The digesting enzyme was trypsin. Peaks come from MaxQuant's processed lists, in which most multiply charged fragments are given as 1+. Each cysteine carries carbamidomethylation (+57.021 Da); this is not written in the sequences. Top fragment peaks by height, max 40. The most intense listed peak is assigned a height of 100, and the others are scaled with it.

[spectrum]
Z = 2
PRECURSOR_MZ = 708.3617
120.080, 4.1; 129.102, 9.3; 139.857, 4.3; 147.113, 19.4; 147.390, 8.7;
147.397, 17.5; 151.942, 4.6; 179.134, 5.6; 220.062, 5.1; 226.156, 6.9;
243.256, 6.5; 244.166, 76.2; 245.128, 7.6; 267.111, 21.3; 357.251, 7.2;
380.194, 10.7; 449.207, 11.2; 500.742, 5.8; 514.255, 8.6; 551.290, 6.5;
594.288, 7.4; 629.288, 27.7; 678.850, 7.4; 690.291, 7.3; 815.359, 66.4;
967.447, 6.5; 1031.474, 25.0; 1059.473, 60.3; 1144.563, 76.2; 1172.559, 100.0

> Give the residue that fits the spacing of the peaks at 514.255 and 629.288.
A difference of 115.033 is observed; it matches asparagine (N) with deamidation, residue mass 115.027.

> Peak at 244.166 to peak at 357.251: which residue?
The gap equals 113.085 and corresponds to leucine or isoleucine (L/I), which has a residue mass of 113.084.

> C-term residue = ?
K (lysine).

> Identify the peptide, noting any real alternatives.
* RIEDN(deam)GEPFLPK (confident)

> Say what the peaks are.
b10 = 1172.559; y2 = 244.166; a10 = 1144.563; b7 = 815.359; b9 = 1059.473; b5 = 629.288; a9 = 1031.474; y1 = 147.113; y1-H2O = 129.102; b4 = 514.255; PF internal = 245.128; y3 = 357.251; y2-H2O = 226.156; y9-NH3++ = 500.742; immonium F = 120.080

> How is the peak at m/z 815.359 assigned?
Identity of m/z 815.359: b7 - the first 7 residues (RIEDNGE), charge 1+.

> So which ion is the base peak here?
The peak at m/z 1172.559 belongs to b10, i.e. the first 10 residues (RIEDNGEPFL), charge 1+.

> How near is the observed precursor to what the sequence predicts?
Against the calculated m/z of 708.3619, the error is -0.3 ppm.

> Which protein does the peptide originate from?
Lymphokine-activated killer T-cell-originated protein kinase (LOC113508814, A0A7E5X5J1, Trichoplusia ni), residues 118 to 129.